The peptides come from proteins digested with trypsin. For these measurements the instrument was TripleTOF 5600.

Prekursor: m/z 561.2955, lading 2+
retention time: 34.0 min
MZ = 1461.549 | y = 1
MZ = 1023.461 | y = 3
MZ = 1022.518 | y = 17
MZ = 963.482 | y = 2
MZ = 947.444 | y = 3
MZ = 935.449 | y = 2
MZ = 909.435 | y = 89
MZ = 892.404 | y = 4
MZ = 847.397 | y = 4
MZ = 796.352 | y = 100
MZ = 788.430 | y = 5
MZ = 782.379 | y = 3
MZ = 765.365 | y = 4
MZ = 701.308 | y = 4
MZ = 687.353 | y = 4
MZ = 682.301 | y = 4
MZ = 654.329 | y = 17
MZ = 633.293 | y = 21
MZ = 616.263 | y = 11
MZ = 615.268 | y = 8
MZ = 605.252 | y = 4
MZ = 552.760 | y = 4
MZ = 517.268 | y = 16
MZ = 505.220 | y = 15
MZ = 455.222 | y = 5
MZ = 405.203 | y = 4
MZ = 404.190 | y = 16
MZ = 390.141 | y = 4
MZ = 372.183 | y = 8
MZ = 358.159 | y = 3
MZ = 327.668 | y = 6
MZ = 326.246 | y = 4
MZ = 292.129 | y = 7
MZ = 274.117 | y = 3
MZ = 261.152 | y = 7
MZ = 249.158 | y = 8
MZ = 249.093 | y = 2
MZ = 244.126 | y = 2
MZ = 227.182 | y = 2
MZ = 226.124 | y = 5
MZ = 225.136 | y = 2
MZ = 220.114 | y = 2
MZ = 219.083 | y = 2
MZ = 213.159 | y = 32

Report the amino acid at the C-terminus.
Lysine, K.

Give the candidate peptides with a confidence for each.
VLIYQDENK, probability 99%

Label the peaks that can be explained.
213.159 [b2], 292.129 [internal-YQ], 326.246 [b3], 455.222 [y7²⁺], 616.263 [y5-NH3], 633.293 [y5], 796.352 [y6], 892.404 [y7-NH3], 909.435 [y7], 1022.518 [y8]

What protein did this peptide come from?
Caveolae associated protein 1 (LOC110538196, A0A8C7PIB4), residues 166 to 174 (not unique: other genes encoding it, 2).

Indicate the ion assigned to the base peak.
The signal at m/z 796.352 is annotated y6: the last 6 residues (YQDENK), charge 1+.

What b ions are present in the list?
b2 and b3.

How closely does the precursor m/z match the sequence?
Error in ppm: 0.0 (calculated m/z 561.2955).